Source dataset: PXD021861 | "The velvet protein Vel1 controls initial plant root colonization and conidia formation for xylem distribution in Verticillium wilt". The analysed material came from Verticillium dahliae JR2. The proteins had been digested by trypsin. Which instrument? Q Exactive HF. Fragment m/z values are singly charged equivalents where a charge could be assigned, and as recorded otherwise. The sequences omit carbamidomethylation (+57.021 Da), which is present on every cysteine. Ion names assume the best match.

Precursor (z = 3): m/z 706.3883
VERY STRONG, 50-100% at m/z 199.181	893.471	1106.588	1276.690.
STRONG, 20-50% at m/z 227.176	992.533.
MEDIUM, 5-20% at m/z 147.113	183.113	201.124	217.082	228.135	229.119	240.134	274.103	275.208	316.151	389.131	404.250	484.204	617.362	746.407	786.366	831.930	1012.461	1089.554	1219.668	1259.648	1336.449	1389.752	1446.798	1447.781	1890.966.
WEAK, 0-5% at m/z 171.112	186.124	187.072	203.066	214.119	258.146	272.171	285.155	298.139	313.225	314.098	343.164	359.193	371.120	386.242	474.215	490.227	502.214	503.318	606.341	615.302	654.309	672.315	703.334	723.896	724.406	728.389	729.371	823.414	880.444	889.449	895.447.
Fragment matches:
147.113,y1
275.208,y2
404.250,y3
503.318,y4
617.362,y5
746.407,y6
893.471,y7
992.533,y8
1106.588,y9
1219.668,y10
1276.690,y11
1446.798,y13
723.896,y13^2+
831.930,y15^2+
889.449,y16^2+
1890.966,y17
227.176,b2
728.389,b7
386.242,y3-18
729.371,y6-17
1089.554,y9-17
1259.648,y11-17
823.414,y15-17^2+
880.444,y16-18^2+
199.181,a2
171.112,internal-GL
186.124,internal-NV-28
187.072,internal-EG
201.124,internal-LD-28
203.066,internal-DS
214.119,internal-NV
217.082,internal-SE
228.135,internal-LN
229.119,internal-LD
240.134,internal-EK-18
258.146,internal-EK
274.103,internal-SEG
285.155,internal-GLN
298.139,internal-LDS-18
316.151,internal-LDS
343.164,internal-ENV
389.131,internal-DSEG
490.227,internal-NVFE
Proposed sequence: LLLDSEGLGLNVFENVEKK
How sure: near certain, 99%
Modified residues: none
Molecular formula: C95H157N23O31
Matched intensity: 87%
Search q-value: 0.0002
From protein: Prohibitin (BJF96_g7545, A0A2J8BWU3)
Position in protein: 290-308
Species: Verticillium dahliae
Neutral mass: 2116.143 Da